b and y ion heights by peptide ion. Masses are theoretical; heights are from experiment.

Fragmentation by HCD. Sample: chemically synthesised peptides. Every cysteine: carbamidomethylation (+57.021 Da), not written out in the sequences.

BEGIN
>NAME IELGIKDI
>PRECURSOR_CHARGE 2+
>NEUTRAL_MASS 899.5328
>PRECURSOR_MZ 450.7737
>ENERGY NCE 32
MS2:
132.102 60 y1
243.134 1000 b2
247.129 50 y2
329.710 20 y6++
356.218 20 b3
375.224 830 y3
413.239 80 b4
488.308 130 y4
545.329 430 y5
658.413 590 y6
769.445 150 b7
787.456 270 y7
END

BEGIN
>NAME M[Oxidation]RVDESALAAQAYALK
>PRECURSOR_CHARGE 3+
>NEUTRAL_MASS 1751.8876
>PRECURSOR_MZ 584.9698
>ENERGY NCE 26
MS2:
147.113 60 y1
260.197 60 y2
331.234 70 y3
347.200 40 y6++
367.661 50 b6++
382.719 60 y7++
403.179 110 b7++
418.237 40 y8++
459.721 240 b8++
474.779 60 y9++
494.297 130 y4
495.240 230 b9++
518.239 50 b4
530.758 60 b10++
565.334 190 y5
594.788 30 b11++
618.335 40 y12++
630.306 90 b12++
647.282 50 b5
693.393 330 y6
734.314 120 b6
764.430 620 y7
805.351 1000 b7
835.467 600 y8
918.435 240 b8
948.551 120 y9
989.472 80 b9
1060.509 50 b10
END

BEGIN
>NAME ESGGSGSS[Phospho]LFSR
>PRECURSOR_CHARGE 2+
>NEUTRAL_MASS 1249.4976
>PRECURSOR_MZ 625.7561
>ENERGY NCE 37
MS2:
175.119 740 y1
217.082 220 b2
262.151 730 y2
409.219 1000 y3
522.303 400 y4
689.302 110 y5
833.355 180 y7
920.387 70 y8
1034.430 80 y10
END

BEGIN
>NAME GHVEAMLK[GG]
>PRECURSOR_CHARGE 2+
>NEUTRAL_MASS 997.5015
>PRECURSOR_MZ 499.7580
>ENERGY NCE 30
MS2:
195.088 700 b2
261.156 1000 y1
294.156 280 b3
374.240 380 y2
423.199 150 b4
471.247 630 y7++
494.236 450 b5
505.280 60 y3
576.317 50 y4
625.276 760 b6
705.360 40 y5
738.360 560 b7
804.428 80 y6
END

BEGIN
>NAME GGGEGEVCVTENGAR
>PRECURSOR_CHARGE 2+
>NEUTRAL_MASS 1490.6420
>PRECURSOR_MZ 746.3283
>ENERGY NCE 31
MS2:
115.050 20 b2
172.072 60 b3
175.119 60 y1
246.156 10 y2
301.114 110 b4
303.178 60 y3
358.136 30 b5
417.220 150 y4
453.709 20 y8++
487.178 60 b6
503.243 10 y9++
546.263 120 y5
586.247 60 b7
647.311 450 y6
746.379 800 y7
906.410 1000 y8
1005.478 550 y9
1134.521 100 y10
1191.542 290 y11
END

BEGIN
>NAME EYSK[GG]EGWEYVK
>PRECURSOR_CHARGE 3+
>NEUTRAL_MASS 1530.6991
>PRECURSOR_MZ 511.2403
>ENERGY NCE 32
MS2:
147.113 760 y1
246.181 560 y2
293.113 310 b2
362.687 40 y5++
380.145 110 b3
409.245 580 y3
538.287 980 y4
576.788 60 y8++
620.304 130 y9++
724.366 430 y5
781.388 1000 y6
910.430 540 y7
END

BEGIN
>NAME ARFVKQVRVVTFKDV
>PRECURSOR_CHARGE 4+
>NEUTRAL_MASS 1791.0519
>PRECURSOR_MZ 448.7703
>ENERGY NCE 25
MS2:
118.086 222 y1
233.113 333 y2
365.722 111 b6++
375.214 222 b3
395.252 222 b10+++
415.256 222 b7++
440.266 333 y11+++
474.282 889 b4
508.277 111 y4
520.656 333 b13+++
531.819 444 y9++
558.998 889 b14+++
592.375 111 b10++
595.848 1000 y10++
602.377 333 b5
609.324 222 y5
642.899 333 b11++
659.896 222 y11++
716.433 889 b12++
END

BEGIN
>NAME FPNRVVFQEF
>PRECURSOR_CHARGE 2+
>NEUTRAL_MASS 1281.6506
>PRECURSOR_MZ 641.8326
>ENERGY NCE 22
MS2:
166.086 240 y1
245.128 30 b2
295.129 160 y2
359.171 10 b3
423.187 140 y3
430.742 20 b7++
494.772 270 b8++
515.273 40 b4
559.293 1000 b9++
568.298 210 y9++
570.256 200 y4
614.341 120 b5
669.324 50 y5
713.409 590 b6
860.478 360 b7
988.536 520 b8
1038.537 70 y8
1117.579 150 b9
1135.589 40 y9
END

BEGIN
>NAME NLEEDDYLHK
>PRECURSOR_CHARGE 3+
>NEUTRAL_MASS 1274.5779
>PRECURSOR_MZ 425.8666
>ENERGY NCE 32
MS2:
142.589 20 y2++
147.113 400 y1
199.132 50 y3++
228.134 130 b2
280.663 370 y4++
284.172 1000 y2
338.177 170 y5++
357.177 50 b3
395.690 190 y6++
397.256 510 y3
460.211 70 y7++
560.319 340 y4
675.346 230 y5
790.373 270 y6
919.416 90 y7
1048.458 50 y8
END

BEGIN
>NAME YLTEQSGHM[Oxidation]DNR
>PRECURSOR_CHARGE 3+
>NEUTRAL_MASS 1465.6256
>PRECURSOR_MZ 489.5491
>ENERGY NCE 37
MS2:
175.119 100 y1
277.155 120 b2
289.162 1000 y2
344.645 60 y5++
373.156 40 y6++
404.189 140 y3
416.672 70 y7++
480.701 50 y8++
545.223 30 y9++
551.224 140 y4
595.746 90 y10++
688.283 60 y5
745.305 140 y6
832.337 230 y7
960.395 80 y8
1089.438 20 y9
END

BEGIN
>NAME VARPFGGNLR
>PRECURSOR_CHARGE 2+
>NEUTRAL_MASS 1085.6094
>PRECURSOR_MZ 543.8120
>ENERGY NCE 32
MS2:
171.113 120 b2
175.119 420 y1
288.203 40 y2
327.214 440 b3
380.709 170 y7++
456.756 50 b9++
458.759 70 y8++
459.267 60 y4
516.289 70 y5
663.357 40 y6
760.410 1000 y7
799.421 250 b8
912.505 170 b9
END

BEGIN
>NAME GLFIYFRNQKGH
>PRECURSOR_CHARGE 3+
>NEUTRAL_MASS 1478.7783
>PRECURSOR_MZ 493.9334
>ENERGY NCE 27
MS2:
156.077 100 y1
171.113 180 b2
213.098 100 y2
318.181 180 b3
341.193 20 y3
370.202 30 y6++
443.736 110 y7++
525.267 670 y8++
581.809 570 y9++
655.344 1000 y10++
886.464 20 y7
1049.528 20 y8
END

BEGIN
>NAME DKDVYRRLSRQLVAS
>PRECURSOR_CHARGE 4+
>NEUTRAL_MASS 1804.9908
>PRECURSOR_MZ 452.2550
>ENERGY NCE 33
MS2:
106.050 753 y1
177.087 247 y2
244.129 55 b2
359.156 123 b3
430.574 68 b10+++
437.261 14 y8++
450.265 27 y11+++
473.260 233 b11+++
483.288 521 y12+++
510.955 644 b12+++
517.298 27 y5
521.630 973 y13+++
543.978 1000 b13+++
564.329 329 y14+++
567.657 973 b14+++
645.357 55 b10++
673.399 41 y6
765.929 82 b12++
815.463 68 b13++
END

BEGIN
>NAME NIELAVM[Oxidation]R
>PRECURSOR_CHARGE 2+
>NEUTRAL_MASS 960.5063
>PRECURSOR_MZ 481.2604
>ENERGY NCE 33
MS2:
175.119 172 y1
228.134 638 b2
246.634 34 y4++
322.154 86 y2
357.177 310 b3
421.223 207 y3
492.260 500 y4
605.344 569 y5
734.387 1000 y6
847.471 34 y7
END